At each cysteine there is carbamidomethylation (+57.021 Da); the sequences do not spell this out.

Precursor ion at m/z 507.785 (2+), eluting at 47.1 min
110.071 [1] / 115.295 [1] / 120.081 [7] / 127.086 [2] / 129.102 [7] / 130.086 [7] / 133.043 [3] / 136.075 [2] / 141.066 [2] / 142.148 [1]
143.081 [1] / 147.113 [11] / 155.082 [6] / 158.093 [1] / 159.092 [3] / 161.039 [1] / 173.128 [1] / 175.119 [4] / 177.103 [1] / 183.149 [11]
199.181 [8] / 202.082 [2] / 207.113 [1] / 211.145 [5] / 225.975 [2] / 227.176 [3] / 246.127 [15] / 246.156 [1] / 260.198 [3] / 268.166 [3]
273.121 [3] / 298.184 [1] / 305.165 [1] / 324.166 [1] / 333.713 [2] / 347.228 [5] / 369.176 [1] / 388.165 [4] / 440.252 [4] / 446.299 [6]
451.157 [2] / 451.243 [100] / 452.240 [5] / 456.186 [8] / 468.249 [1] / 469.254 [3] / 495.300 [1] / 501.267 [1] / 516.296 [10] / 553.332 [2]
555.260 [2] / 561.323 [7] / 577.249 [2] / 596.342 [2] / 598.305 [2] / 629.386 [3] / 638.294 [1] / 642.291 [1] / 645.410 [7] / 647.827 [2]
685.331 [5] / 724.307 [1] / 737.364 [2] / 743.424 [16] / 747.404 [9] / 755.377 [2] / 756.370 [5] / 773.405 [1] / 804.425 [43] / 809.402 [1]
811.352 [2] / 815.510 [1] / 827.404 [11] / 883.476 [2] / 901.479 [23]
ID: LPGWDVSLK, 0.99
Molecular formula: C48H75N11O13 | Theoretical neutral mass: 1013.5546 Da | Intensity explained: 62% | Backbone bonds with an ion: 8 of 8 | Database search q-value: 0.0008
Fragment assignments: [(127.086, "PG-CO internal"), (129.102, "y1-H2O+"), (130.086, "y1-NH3+"), (147.113, "y1+"), (155.082, "PG internal"), (159.092, "immonium W"), (183.149, "a2+"), (211.145, "b2+"), (260.198, "y2+"), (268.166, "b3+"), (347.228, "y3+"), (446.299, "y4+"), (451.243, "y8++"), (456.186, "PGWD internal"), (555.260, "PGWDV internal"), (561.323, "y5+"), (642.291, "PGWDVS internal"), (737.364, "b7-H2O+"), (747.404, "y6+"), (755.377, "b7+"), (804.425, "y7+"), (883.476, "y8-H2O+"), (901.479, "y8+")]

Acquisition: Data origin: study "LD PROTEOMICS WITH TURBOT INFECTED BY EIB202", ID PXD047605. Sample origin: Scophthalmus maximus. Recorded for this sample: material: liver lipid droplets; time: 48 hours post-injection; treatment: PBS injection (control). The peptides result from digestion with trypsin. Tandem mass spectra were obtained on Q Exactive HF by means of HCD fragmentation.